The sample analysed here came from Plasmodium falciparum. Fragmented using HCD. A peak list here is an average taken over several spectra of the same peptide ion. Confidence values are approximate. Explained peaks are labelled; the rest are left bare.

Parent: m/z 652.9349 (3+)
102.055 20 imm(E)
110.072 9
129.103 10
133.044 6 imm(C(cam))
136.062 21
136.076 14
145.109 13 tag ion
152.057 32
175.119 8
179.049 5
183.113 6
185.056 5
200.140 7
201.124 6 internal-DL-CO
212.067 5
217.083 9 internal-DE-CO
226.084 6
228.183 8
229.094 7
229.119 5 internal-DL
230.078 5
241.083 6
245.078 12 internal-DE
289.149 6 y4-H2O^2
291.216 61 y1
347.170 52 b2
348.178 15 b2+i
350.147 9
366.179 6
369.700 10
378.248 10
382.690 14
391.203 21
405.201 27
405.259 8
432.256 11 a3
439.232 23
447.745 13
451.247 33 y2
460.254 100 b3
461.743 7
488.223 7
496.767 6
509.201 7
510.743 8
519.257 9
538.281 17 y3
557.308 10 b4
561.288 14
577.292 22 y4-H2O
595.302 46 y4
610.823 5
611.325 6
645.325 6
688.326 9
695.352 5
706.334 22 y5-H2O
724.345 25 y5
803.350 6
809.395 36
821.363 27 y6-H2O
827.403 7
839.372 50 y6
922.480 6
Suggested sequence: (itraq4)-SDLPS(ph)S(ph)NIDEGSC(cam)K(itraq4), probability 99%
PTMs: an iTRAQ 4-plex tag on the N-terminus, phosphorylation on S5, phosphorylation on S6, carbamidomethylation on C13 and an iTRAQ 4-plex tag on K14
Calculated monoisotopic mass: 1955.7828 Da
Bonds covered: 9 of 13
Order taken from the database: S1-D2, S5-I8